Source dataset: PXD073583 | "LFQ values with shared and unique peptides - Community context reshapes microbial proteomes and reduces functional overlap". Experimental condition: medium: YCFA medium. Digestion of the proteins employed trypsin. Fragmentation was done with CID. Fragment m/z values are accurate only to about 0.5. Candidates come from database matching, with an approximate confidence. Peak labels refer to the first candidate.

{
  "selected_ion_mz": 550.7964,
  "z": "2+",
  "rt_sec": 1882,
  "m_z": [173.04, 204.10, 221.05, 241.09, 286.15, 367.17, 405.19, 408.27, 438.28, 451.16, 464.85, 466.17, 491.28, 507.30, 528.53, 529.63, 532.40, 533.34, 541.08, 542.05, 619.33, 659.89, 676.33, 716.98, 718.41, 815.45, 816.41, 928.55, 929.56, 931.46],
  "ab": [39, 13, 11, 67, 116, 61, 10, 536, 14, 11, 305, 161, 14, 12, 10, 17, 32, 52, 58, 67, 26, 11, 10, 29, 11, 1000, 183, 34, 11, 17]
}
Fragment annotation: 173.04 b2, 286.15 b3, 408.27 y7^2, 464.85 y8^2, 491.28 y4, 542.05 precursor-H2O^2, 619.33 y5, 815.45 y7, 816.41 y7 M+1, 928.55 y8, 929.56 y8 M+1
Potential peptides:
#1 TAIPVQNAMR, almost certain
Modifications: none | Formula: C46H81N15O14S | Precursor mass error: -2.3 ppm | Share of listed intensity explained: 79% | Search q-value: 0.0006 | Measured neutral mass: 1099.578 Da